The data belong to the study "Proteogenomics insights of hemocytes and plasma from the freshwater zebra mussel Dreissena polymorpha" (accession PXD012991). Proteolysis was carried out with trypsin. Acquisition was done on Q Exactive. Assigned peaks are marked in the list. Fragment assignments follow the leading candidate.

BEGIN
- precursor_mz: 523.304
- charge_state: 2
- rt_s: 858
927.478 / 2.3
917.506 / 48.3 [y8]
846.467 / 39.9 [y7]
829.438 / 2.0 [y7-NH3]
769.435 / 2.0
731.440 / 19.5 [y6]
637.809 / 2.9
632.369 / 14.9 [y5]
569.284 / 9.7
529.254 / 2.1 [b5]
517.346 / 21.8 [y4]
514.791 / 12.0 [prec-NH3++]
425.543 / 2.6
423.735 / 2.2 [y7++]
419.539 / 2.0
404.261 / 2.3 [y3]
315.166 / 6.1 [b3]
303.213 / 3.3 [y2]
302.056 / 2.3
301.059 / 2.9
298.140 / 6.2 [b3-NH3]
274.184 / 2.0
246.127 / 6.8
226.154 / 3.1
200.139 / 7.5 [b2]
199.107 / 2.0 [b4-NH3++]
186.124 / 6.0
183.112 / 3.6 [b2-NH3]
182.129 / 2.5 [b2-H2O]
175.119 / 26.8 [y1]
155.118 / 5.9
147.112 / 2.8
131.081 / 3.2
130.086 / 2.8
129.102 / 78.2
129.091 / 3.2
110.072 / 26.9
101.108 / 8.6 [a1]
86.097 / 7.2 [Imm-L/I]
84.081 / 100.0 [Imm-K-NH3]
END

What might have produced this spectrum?
1. KADVDLTKR - almost certain

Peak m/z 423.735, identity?
m/z 423.735: y7++, the last 7 residues (DVDLTKR), charge 2+.